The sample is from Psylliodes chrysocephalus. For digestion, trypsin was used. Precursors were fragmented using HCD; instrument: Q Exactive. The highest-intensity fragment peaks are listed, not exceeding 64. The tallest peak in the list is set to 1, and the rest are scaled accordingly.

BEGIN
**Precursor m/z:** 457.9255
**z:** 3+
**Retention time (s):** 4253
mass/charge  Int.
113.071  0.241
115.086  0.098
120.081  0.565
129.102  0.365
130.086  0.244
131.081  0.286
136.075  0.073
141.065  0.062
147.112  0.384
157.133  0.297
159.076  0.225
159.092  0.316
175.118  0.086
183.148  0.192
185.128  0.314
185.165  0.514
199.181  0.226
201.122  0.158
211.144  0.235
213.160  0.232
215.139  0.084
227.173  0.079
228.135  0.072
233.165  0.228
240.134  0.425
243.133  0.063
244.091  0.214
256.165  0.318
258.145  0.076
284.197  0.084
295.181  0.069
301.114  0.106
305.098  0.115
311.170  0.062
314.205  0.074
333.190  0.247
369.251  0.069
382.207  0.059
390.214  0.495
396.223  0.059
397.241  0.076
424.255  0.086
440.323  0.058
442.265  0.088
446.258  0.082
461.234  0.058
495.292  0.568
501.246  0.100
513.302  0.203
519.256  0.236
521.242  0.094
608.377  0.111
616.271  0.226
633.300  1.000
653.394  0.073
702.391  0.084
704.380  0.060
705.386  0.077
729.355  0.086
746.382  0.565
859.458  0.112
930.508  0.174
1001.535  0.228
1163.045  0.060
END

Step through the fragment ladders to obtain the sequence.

The precursor, m/z 457.9255 with charge state 3+, has neutral mass 1370.755 Da.

With water plus a proton (19.018) as the starting point, the y ladder from the C-terminus reads:
y1 147.112: +128.094 = K
y2 333.190: +186.078 = W
y3 390.214: +57.024 = G
y4 519.256: +129.042 = E
y5 633.300: +114.044 = N
y6 746.382: +113.082 = L/I
y7 859.458: +113.076 = L/I
y8 930.508: +71.050 = A
y9 1001.535: +71.027 = A
Subtracting the last y ion from MH+: 370.23 = an open gap

From a start of one proton (1.007), the b ions read from the N-terminal end:
b2 159.076: +158.069 = tentatively A + S, or G + T, order unknown
b3 258.145: +99.069 = V
b5 442.265: +184.120 = tentatively A + L/I, order unknown
b6 513.302: +71.037 = A

Joining the ladders at b 258.145 and y 1001.535: 113.09 = L/I

That gives [158.069 Da]VLAALLNEGWK; these steps do not settle the rest. L stands for leucine or isoleucine, which have the same mass.

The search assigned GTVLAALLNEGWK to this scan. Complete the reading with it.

- GT: calculated 158.069, observed 158.069
Whole peptide: calculated 1370.756 Da, measured 1370.755.

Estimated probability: 99%
Assignments: y1 147.112; y2 333.190; y3 390.214; y4 519.256; y5 633.300; y6 746.382; y7 859.458; y8 930.508; y9 1001.535; b2 159.076; b3 258.145; b5 442.265; b6 513.302; y1-H2O 129.102; y1-NH3 130.086; y4-H2O 501.246; y5-NH3 616.271; y6-NH3 729.355; b2-H2O 141.065; b3-H2O 240.134; b5-H2O 424.255; b6-H2O 495.292; b7-H2O 608.377; a2 131.081; internal LA-CO 157.133; internal LA 185.128; internal VL-CO 185.165; internal LL-CO 199.181; internal TV 201.122; internal VL 213.160; internal LL 227.173; internal LN 228.135; internal NE 244.091; internal LAA 256.165; internal VLA 284.197; internal NEG 301.114; internal TVL 314.205; internal LAAL 369.251; W immonium 159.092